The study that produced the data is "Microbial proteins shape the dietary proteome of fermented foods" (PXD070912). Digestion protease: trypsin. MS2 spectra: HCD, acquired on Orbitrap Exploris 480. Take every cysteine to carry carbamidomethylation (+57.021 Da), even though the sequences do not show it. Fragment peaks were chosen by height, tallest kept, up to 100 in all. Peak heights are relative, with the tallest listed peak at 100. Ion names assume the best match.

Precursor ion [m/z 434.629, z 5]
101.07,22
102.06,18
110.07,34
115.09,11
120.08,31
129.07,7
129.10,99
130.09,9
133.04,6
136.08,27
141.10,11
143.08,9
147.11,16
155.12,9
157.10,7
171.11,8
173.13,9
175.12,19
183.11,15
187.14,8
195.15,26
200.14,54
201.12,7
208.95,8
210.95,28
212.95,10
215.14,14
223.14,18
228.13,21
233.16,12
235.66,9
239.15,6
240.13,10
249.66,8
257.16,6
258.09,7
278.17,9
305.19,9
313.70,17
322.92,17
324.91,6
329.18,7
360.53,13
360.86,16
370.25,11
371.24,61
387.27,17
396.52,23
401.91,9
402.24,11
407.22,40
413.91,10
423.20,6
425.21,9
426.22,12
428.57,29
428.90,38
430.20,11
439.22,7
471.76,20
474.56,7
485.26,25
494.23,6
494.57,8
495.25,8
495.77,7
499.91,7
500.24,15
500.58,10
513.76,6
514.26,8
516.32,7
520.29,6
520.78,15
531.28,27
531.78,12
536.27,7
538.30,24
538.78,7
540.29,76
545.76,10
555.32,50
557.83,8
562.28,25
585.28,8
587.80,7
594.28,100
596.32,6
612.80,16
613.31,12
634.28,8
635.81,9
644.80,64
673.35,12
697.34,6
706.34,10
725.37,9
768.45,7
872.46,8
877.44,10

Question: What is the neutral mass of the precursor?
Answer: Neutral mass = 5 × (m/z − 1.00728) = 2168.109 Da.

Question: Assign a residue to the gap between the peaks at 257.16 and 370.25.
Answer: Here the gap is 113.09, a match for leucine or isoleucine (L/I) with its residue mass of 113.08.

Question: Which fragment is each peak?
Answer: 101.07 imm(Q), 102.06 imm(E), 110.07 imm(H), 120.08 b2-H2O++, 129.10 y1-H2O, 130.09 y1-NH3, 133.04 imm(C(cam)), 147.11 y1, 239.15 b2-H2O, 240.13 b2-NH3, 249.66 b4++, 257.16 b2, 278.17 b5++, 329.18 internal-NLT, 370.25 b3, 396.52 y9+++, 430.20 y10+++, 536.27 y4, 538.30 b5-NH3, 555.32 b5, 562.28 y9-CH4SO++, 585.28 y9-H2O++, 594.28 y9++, 635.81 y10-H2O++, 644.80 y10++, 768.45 b7

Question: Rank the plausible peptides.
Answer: KQLQGVNLTPCEKHIM(+15.99)EK (firm)

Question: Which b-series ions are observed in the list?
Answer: b2, b3, b4, b5 and b7.

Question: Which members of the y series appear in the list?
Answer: y1, y4, y9 and y10.